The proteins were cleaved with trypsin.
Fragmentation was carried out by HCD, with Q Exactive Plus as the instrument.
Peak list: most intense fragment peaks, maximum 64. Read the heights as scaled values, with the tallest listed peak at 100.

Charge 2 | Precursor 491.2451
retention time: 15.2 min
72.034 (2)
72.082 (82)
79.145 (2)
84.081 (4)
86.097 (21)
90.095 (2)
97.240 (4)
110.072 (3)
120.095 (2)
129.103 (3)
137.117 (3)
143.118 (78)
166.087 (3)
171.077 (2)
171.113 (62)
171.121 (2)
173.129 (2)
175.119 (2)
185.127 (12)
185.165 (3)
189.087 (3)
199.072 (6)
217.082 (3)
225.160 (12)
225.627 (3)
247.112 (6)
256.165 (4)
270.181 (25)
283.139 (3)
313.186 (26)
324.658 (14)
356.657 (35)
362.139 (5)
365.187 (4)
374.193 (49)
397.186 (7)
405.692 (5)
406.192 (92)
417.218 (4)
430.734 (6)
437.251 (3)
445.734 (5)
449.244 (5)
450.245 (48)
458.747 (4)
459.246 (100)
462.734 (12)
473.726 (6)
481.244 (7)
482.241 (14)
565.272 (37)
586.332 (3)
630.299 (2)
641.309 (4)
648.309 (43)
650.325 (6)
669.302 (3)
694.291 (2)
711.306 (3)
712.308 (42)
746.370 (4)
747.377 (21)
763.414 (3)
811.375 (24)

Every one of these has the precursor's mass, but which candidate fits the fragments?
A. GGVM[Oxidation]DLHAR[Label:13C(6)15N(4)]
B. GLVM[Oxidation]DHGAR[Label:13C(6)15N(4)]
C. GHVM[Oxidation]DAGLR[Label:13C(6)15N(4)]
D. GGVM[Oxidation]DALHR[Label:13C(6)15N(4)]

Answer: B
Matches among the b and y ions: 3 for A, 16 for B, 2 for C and 2 for D.

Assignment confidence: very strong, 99%
Matched peaks:
immonium V	72.082
immonium L/I	86.097
immonium H	110.072
a2	143.118
b2	171.113
y1	185.127
y4++	225.627
int. VM[Oxidation]	247.112
y2	256.165
b3	270.181
y5++	283.139
y3	313.186
y6-CH4SO++	324.658
y6++	356.657
int. VM[Oxidation]D	362.139
y7-CH4SO++	374.193
y7-H2O++	397.186
y7++	406.192
b4	417.218
y8-CH4SO++	430.734
y4	450.245
p-CH4SO++	459.246
y8++	462.734
p-H2O++	482.241
y5	565.272
a6	641.309
y6-CH4SO	648.309
b6	669.302
y6-H2O	694.291
y6	712.308
y7-CH4SO	747.377
y7	811.375